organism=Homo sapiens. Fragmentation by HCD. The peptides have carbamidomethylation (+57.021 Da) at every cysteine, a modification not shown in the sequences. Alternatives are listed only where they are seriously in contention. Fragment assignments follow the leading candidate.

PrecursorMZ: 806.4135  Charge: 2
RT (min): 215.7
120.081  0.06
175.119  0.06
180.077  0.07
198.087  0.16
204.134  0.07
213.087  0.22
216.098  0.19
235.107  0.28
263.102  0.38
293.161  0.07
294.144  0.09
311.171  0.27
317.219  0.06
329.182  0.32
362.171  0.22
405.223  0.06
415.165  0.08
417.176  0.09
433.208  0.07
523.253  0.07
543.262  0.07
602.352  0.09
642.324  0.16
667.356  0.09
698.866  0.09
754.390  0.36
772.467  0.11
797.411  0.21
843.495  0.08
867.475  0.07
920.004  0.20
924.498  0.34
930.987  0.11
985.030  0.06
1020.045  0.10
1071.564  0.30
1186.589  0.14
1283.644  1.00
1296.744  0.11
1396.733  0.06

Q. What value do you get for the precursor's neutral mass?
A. It is 1610.812 Da, since (m/z − 1.00728) × 2 gives that value.

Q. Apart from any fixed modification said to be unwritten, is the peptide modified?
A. No, there is none to report.

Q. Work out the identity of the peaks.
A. immonium F (120.081), y1 (175.119), b2-H2O (198.087), internal PD (213.087), b2 (216.098), internal DF-CO (235.107), internal DF (263.102), b3-H2O (311.171), b3 (329.182), y3 (405.223), internal PDFG (417.176), internal DFGI (433.208), b5-H2O (523.253), y11 2+ (642.324), y5 (667.356), y12 2+ (698.866), y6 (754.390), precursor-H2O 2+ (797.411), y7 (867.475), y8 (924.498), y9 (1071.564), y10 (1186.589), y11 (1283.644), y12 (1396.733)

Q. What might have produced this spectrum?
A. QSLPDFGISYVMVR
Confidence: firm, 99%

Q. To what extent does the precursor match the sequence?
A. Expected m/z 806.4136; deviation -0.1 ppm.

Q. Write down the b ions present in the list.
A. b2 and b3.